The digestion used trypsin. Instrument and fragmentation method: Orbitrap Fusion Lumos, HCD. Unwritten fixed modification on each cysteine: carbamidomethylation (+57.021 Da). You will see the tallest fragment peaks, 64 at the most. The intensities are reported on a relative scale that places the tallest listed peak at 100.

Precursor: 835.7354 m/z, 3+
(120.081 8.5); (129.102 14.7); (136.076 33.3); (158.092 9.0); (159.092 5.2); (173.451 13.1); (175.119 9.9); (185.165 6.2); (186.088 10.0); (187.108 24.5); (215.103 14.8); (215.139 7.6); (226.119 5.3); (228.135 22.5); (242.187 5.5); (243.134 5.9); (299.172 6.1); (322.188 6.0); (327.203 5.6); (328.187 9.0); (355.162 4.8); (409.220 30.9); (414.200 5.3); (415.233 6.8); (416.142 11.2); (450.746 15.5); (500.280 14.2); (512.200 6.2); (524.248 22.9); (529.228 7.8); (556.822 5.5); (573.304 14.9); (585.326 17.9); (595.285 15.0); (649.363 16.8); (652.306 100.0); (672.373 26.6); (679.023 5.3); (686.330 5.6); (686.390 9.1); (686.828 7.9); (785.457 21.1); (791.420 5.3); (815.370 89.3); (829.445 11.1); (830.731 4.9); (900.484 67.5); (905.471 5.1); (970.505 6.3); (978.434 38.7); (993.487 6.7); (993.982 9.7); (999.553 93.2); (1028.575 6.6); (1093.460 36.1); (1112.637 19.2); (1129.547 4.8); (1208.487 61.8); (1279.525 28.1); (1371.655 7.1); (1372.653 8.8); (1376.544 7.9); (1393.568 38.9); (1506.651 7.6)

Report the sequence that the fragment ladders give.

Precursor record: m/z 835.7354 | charge 3+ | neutral mass 2504.184 Da.

In the y series, reading runs from the C-terminus and begins at water plus a proton (19.018):
y1 175.119: +156.101 = R
y2 322.188: +147.069 = F
y3 409.220: +87.032 = S
y4 524.248: +115.028 = D
y5 595.285: +71.037 = A
y6 652.306: +57.021 = G
y7 815.370: +163.064 = Y
y8 978.434: +163.064 = Y
y9 1093.460: +115.026 = D
y10 1208.487: +115.027 = D
y11 1279.525: +71.038 = A
y12 1393.568: +114.043 = N
y13 1506.651: +113.083 = L/I
Last y ion to whole peptide (MH+): 998.54 = residues left unassigned

b series, reading in from the N-terminus, initial value a proton (1.007):
b2 215.103: +214.096 = possibly D + V
b3 328.187: +113.084 = L/I
b5 585.326: +257.139 = possibly E + K, or R + T
b7 829.445: +244.119 = possibly F + P, or L/I + M
b8 900.484: +71.039 = A
b9 999.553: +99.069 = V
b10 1112.637: +113.084 = L/I

From these steps alone: (214.096 Da)L(257.139 Da)(244.119 Da)AVLNADDYYGADSFR. Each L may be isoleucine.

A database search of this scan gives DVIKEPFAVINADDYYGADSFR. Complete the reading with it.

- DV: calculated 214.095, observed 214.096
- KE: calculated 257.138, observed 257.139
- PF: calculated 244.121, observed 244.119
Total: 2504.186 Da calculated, 2504.184 Da from the precursor.

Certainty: 0.99
Labelled peaks: 120.081 -> immonium F, 136.076 -> immonium Y, 158.092 -> y(1)-NH3, 175.119 -> y(1), 186.088 -> internal NA, 187.108 -> a(2), 215.103 -> b(2), 228.135 -> internal IN, 242.187 -> internal IK, 299.172 -> internal INA, 322.188 -> y(2), 327.203 -> internal VIN, 328.187 -> b(3), 409.220 -> y(3), 414.200 -> internal INAD, 415.233 -> internal PFAV, 416.142 -> internal NADD, 450.746 -> b(8)²⁺, 500.280 -> b(9)²⁺, 524.248 -> y(4), 556.822 -> b(10)²⁺, 585.326 -> b(5), 595.285 -> y(5), 649.363 -> b(12)²⁺, 652.306 -> y(6), 815.370 -> y(7), 829.445 -> b(7), 900.484 -> b(8), 978.434 -> y(8), 999.553 -> b(9), 1093.460 -> y(9), 1112.637 -> b(10), 1208.487 -> y(10), 1279.525 -> y(11), 1376.544 -> y(12)-NH3, 1393.568 -> y(12), 1506.651 -> y(13)